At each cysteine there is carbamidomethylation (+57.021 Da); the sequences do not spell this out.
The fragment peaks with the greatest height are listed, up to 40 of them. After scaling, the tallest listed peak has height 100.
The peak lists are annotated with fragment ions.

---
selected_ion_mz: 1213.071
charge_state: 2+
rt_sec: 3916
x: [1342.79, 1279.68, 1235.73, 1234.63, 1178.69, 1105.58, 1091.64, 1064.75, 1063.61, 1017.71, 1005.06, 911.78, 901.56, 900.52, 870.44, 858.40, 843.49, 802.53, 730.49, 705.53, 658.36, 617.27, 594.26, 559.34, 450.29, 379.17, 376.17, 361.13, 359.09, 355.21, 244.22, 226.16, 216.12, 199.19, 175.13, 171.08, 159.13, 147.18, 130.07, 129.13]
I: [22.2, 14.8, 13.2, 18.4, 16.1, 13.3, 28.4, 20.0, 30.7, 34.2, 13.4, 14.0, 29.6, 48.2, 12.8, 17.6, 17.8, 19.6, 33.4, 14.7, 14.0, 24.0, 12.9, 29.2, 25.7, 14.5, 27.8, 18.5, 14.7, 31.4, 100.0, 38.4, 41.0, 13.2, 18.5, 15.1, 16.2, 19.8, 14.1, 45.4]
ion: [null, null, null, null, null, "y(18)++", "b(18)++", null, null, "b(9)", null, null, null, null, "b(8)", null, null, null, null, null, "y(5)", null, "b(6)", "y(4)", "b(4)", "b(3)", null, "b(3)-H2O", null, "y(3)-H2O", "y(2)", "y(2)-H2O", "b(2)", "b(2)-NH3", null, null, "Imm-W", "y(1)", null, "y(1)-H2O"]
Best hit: SKYASGEFFDKYTDQVWEPK
Confidence: 99%
Next best: none found
Modified residues: none
Molecular formula: C113H157N25O35
Bond coverage: 10 of 19
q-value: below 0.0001
Source protein: Ribonucleoside-diphosphate reductase subunit alpha 1 (nrdE1, P0CG99)
Residues: 534-553
Stretches of unproven order: S1-K2, S5-G6, E7-F8, D10-Q15, W17-E18

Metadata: Organism of origin: Mycolicibacterium smegmatis. Recorded for this sample: material: whole cells; medium: Middlebrook 7H9; time: mid-exponential phase (OD600 0.8); genotype: wild type. The digestion used trypsin. Mass spectrometer: Orbitrap Fusion. Fragment m/z values are accurate only to about 0.5.